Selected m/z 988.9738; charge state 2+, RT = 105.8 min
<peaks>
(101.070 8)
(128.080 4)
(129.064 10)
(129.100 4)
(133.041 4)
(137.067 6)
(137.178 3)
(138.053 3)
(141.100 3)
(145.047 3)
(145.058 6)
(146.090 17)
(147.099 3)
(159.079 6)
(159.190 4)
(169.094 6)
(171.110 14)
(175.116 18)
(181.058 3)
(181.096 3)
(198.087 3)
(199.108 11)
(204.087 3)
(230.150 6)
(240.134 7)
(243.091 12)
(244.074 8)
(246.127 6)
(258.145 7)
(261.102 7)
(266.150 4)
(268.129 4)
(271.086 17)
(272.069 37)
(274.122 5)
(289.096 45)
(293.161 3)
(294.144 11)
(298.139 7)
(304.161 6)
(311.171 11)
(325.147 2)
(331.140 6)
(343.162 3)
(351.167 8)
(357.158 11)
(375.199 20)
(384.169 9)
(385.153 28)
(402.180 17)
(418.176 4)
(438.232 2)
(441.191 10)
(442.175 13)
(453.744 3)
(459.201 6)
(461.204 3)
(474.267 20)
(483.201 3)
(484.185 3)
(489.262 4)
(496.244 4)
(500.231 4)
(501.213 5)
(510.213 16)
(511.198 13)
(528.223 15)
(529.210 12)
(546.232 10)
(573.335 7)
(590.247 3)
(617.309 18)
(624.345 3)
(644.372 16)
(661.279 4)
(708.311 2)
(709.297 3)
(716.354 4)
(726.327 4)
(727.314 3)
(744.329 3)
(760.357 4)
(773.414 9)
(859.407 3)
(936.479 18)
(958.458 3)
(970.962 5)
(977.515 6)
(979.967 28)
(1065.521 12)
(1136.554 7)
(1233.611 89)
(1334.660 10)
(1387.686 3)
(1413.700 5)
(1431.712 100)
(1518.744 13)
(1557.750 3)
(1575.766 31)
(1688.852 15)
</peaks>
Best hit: QC(cam)LGSPTPAEYEAVVAER (0.99)
Formula: C84H133N23O30S
Theoretical neutral mass: 1975.9309 Da
Precursor error: +1.1 ppm
Bond coverage: 16 of 17
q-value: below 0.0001
Protein: Flagellar associated protein 174 (CHLRE_02g105950v5, A8I439)
Position in protein: 45-62
Organism: Chlamydomonas reinhardtii
Observed mass: 1975.933 Da
Peak labels: 101.070 = a1; 175.116 = y1; 181.096 = int PT-H2O; 199.108 = int PT; 240.134 = int LGS-H2O; 246.127 = int C(cam)L-CO; 258.145 = int LGS; 261.102 = a2; 271.086 = b2-H2O; 272.069 = b2-NH3; 274.122 = int C(cam)L; 289.096 = b2; 298.139 = int PAE; 304.161 = y2; 331.140 = int C(cam)LG; 343.162 = int GSPT; 375.199 = y3; 384.169 = b3-H2O; 385.153 = b3-NH3; 402.180 = b3; 418.176 = int C(cam)LGS; 441.191 = b4-H2O; 442.175 = b4-NH3; 459.201 = b4; 461.204 = int PAEY; 474.267 = y4; 496.244 = int PTPAE; 528.223 = b5-H2O; 529.210 = b5-NH3; 546.232 = b5; 573.335 = y5; 590.247 = int PAEYE; 617.309 = y11^2+; 644.372 = y6; 661.279 = int PAEYEA; 716.354 = y13^2+; 726.327 = b7-H2O; 727.314 = b7-NH3; 744.329 = b7; 773.414 = y7; 936.479 = y8; 979.967 = parent-H2O^2+; 1065.521 = y9; 1136.554 = y10; 1233.611 = y11; 1334.660 = y12; 1413.700 = y13-H2O; 1431.712 = y13; 1518.744 = y14; 1557.750 = y15-H2O; 1575.766 = y15; 1688.852 = y16

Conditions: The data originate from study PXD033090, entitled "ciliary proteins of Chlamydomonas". Derived from Chlamydomonas reinhardtii. Recorded for this sample: strain: 21gr (CC-1690, mt+); genotype: wild type; material: cilia. The peptides come from proteins digested with trypsin. The spectra come from Q Exactive HF, and fragmentation was by HCD.